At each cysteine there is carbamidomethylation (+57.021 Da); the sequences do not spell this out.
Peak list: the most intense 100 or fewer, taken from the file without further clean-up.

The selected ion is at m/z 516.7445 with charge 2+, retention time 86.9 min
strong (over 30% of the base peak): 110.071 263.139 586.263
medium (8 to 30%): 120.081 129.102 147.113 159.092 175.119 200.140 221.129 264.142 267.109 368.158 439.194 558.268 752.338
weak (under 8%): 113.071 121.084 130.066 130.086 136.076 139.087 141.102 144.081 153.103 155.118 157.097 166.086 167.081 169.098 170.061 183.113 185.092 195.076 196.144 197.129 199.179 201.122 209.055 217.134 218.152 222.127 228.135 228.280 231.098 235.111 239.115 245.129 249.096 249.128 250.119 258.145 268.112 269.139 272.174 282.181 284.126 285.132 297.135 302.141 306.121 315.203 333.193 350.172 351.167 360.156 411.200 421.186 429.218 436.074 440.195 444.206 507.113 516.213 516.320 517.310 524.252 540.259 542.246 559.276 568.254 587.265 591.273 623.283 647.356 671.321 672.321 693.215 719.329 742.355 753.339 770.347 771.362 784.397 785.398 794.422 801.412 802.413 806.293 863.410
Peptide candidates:
- HETAFPSPF	very strong
Modifications: none
Elemental formula: C49H65N11O14
Share of listed intensity explained: 60%
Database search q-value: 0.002
Measured neutral mass: 1031.474 Da
Peptide ends: one end was not made by the enzyme
Order not fixed by the main ion series: H1-E2
Annotated peaks: y2 263.139, Imm-H 110.071, b5 586.263, b2 267.109, Imm-F 120.081, b4 439.194, a5 558.268, y2 isotope 264.142, b7-H2O 752.338, b3 368.158, b5 isotope 587.265, a2 239.115, PS-H2O internal 167.081, b4-H2O 421.186, PS internal 185.092, b7 770.347, b5-H2O 568.254, b7-H2O isotope 753.339, PS-CO internal 157.097, b2-H2O 249.096, a4 411.200, a5 isotope 559.276, y1 166.086, b4 isotope 440.195, y4-H2O 429.218, Imm-F isotope 121.084, b2 isotope 268.112, a7 742.355, ET internal 231.098, y2-H2O 245.129, y3 350.172

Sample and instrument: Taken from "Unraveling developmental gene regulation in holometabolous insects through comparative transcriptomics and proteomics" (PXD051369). Sample source (organism): Bombyx mori. Recorded for this sample: material: whole animal; time: egg, freshly laid (white); stage: egg. The digestion used trypsin. Note that the data were acquired on Orbitrap Exploris 480 with HCD fragmentation.